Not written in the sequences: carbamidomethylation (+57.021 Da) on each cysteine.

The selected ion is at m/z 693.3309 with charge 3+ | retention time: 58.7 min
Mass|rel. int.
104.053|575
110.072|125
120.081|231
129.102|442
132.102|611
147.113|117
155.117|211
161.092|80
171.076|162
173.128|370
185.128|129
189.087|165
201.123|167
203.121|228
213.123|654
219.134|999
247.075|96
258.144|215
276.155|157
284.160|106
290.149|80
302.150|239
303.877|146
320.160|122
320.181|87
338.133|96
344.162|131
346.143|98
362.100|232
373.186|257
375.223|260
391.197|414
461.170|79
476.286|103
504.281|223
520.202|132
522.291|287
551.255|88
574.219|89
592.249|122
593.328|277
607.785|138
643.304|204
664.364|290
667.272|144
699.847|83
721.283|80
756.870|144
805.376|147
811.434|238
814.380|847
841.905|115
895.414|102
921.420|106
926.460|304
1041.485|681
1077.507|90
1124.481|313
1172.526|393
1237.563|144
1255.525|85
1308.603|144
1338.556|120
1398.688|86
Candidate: [Formyl]-YKAISEELDHALNDMTSI
Assignment confidence: moderate
Runners-up: YK[Formyl]AISEELDHALNDMTSI [very low]
Same sequence; the site is what is uncertain.
Peaks accounted for, assuming the first: 132.10 -> y1+, 219.13 -> y2+, 320.18 -> y3+, 320.16 -> b2+, 391.20 -> b3+, 504.28 -> b4+, 1077.51 -> b9+, 607.79 -> b10++, 643.30 -> b11++, 1398.69 -> b12+, 699.85 -> b12++, 756.87 -> b13++, 814.38 -> b14++, 201.12 -> y2-H2O+, 302.15 -> b2-H2O+, 373.19 -> b3-H2O+, 805.38 -> b14-H2O++, 921.42 -> b16-H2O++, 476.29 -> a4+, 104.05 -> imm(M), 110.07 -> imm(H)

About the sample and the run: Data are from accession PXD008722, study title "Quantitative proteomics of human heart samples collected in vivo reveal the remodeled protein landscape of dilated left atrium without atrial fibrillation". Taxon: Homo sapiens. Sample conditions: material: right atrium biopsy; clinical group: mitral valve regurgitation; fraction: 3. enzyme=trypsin. The peptide ions were fragmented by HCD; the mass spectrometer was Q Exactive.